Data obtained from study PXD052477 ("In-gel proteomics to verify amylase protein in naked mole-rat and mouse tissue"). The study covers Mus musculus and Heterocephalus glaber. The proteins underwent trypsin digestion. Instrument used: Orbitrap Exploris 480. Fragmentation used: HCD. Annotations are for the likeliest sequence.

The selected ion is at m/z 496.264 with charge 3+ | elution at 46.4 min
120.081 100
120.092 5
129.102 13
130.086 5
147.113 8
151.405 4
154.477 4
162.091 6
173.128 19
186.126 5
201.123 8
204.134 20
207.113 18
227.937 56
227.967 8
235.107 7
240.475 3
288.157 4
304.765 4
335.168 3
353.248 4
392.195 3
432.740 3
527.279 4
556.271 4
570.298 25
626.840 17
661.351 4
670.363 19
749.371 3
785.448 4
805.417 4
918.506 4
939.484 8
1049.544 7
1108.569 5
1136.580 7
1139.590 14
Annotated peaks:
- imm. F, 120.08
- y10++, 570.30
- y2, 204.13
- y12++, 670.36
- SL-CO internal, 173.13
- a2, 207.11
- y11++, 626.84
- y10, 1139.59
- y1-H2O, 129.10
- y1, 147.11
- y8, 939.48
- SL internal, 201.12
- b2, 235.11
- y1-NH3, 130.09
- y2-H2O, 186.13
- y12-H2O++, 661.35
- SLS internal, 288.16
- y3, 335.17
- y4, 392.20
Best match: FSLSILRDYGMGK
How sure: firm
Mods: none
Chemical formula: C67H107N17O19S
Monoisotopic mass: 1485.7650 Da
Share of listed intensity explained: 68%
Bond coverage: 8 of 12
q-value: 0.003
Precursor neutral mass: 1485.770 Da
Residues whose order the peaks leave open: S4-I5, L6-Y9